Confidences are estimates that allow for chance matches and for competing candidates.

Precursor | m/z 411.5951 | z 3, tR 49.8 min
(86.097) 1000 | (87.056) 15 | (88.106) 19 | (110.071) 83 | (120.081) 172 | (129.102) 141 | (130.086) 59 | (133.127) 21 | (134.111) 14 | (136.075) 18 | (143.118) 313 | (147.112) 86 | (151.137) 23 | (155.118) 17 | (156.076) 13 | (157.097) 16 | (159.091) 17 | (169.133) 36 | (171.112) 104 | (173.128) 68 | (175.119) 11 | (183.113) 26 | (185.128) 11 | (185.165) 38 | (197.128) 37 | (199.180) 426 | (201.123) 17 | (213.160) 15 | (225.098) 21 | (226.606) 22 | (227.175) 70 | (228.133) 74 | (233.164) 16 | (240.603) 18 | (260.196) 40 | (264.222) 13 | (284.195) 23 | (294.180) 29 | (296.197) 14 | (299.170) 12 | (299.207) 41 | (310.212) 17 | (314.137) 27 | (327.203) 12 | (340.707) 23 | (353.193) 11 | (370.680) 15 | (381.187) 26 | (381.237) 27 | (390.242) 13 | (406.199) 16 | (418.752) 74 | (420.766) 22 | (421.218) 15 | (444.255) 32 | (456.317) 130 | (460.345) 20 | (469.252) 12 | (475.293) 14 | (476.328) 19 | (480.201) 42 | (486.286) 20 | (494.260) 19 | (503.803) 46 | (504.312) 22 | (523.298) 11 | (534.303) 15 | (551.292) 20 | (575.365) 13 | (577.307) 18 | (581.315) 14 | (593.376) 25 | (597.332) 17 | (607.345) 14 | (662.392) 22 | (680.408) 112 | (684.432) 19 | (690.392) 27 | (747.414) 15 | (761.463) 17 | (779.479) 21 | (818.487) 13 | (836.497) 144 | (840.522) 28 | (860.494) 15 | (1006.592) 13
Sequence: LIGLGVSHPVLK
Certainty: 99%
Modified residues: none; Elemental formula: C58H101N15O14; Calculated mass: 1231.7652 Da; Mass error: -1.4 ppm; Taxon: Homo sapiens; Measured neutral mass: 1231.763 Da
Annotated peaks: y1 at 147.112, y2 at 260.196, y4 at 456.317, y5 at 593.376, y6 at 680.408, y6^2+ at 340.707, y7 at 779.479, y7^2+ at 390.242, y8 at 836.497, y8^2+ at 418.752, y9^2+ at 475.293, y10^2+ at 503.803, b2 at 227.175, b3 at 284.195, y1-H2O at 129.102, y1-NH3 at 130.086, y6-H2O at 662.392, y7-H2O at 761.463, y7-H2O^2+ at 381.237, y8-H2O at 818.487, a2 at 199.180, internal IG-CO at 143.118, internal GV at 157.097, internal PV-CO at 169.133, internal IG at 171.112, internal VL-CO at 185.165, internal PV at 197.128, internal VL at 213.160, internal SH at 225.098, internal GLG at 228.133, internal PVL at 310.212, internal GLGV at 327.203, internal GVSH at 381.187, internal VSHP at 421.218, imm(L/I) at 86.097, imm(H) at 110.071

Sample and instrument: Sample species: Homo sapiens. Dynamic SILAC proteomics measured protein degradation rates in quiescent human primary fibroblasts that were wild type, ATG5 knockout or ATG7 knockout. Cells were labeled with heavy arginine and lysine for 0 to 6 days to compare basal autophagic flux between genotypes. Experimental condition: strain: HCA2-hTert; material: primary fibroblasts; genotype: ATG5 knockout; treatment: heavy SILAC labeling (13C6 Arg, 13C6 Lys); time: 4 days of labeling; medium: SILAC MEM with 15% dialyzed FBS; setting: confluent quiescent culture; fraction: 8. Fragmentation = HCD.